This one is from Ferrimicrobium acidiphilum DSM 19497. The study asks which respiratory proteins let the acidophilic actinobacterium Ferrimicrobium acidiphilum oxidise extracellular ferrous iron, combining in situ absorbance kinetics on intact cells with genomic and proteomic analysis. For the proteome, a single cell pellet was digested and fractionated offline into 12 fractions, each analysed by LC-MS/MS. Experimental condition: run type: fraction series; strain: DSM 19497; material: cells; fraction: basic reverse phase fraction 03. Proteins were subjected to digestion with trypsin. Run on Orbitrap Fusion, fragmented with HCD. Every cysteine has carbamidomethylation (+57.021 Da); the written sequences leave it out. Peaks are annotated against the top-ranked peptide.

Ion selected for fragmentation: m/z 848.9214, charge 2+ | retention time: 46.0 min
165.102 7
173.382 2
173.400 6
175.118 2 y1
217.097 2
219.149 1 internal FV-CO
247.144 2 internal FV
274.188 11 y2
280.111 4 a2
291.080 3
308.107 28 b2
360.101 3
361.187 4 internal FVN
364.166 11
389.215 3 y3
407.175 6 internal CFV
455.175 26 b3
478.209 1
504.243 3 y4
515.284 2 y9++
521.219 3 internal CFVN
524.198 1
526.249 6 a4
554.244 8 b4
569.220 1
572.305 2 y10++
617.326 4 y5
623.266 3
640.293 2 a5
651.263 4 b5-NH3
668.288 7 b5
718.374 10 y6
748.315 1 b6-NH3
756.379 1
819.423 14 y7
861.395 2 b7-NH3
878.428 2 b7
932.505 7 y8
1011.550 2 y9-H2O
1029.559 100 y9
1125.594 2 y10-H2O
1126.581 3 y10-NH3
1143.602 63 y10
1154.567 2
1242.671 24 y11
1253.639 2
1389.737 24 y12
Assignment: FCFVNPLTTLDDVR
Confidence: 99%
Chemical formula: C76H117N19O23S; Error: -0.5 ppm; Matched intensity: 90%; Cleavages seen: 12 of 13; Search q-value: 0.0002; Protein match: L-2,4-diaminobutyrate decarboxylase (ddc, A0A0D8FQK6); Location: 432-445; Stretches of unproven order: F1-C2